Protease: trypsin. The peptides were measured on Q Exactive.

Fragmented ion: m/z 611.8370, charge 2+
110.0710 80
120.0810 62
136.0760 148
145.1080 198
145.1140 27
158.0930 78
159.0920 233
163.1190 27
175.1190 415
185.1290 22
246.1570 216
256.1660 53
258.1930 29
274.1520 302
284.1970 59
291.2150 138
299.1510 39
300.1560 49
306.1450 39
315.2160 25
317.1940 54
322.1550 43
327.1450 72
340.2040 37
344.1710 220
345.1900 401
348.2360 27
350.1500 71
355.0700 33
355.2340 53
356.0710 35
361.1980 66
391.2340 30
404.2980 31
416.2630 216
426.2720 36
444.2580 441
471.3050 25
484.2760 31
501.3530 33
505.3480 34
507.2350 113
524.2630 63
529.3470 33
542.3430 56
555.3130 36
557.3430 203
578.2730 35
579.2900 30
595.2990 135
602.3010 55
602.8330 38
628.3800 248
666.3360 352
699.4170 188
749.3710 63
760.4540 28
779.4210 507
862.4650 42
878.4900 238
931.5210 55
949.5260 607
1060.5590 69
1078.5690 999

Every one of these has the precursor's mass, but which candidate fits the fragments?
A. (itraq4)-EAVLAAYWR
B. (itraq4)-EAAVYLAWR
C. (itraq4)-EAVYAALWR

Option A: (itraq4)-EAVLAAYWR. Matched b and y ion counts: 14 for A, 7 for B and 9 for C.

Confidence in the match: 99%
Peak labels: y1 175.1190 | y2 361.1980 | y3 524.2630 | y4 595.2990 | y5 666.3360 | y6 779.4210 | y7 878.4900 | y8 949.5260 | b1 274.1520 | b2 345.1900 | b3 444.2580 | b4 557.3430 | b5 628.3800 | b6 699.4170 | y1-NH3 158.0930 | y2-NH3 344.1710 | y3-NH3 507.2350 | y4-NH3 578.2730 | a1 246.1570 | a2 317.1940 | a3 416.2630 | a4 529.3470 | p-H2O++ 602.8330 | int LA 185.1290 | int LAA 256.1660 | int AVL 284.1970 | int AAY 306.1450 | int YW-CO 322.1550 | int YW 350.1500 | int AVLA 355.2340 | imm Y 136.0760 | imm W 159.0920 | cleaved tag 145.1080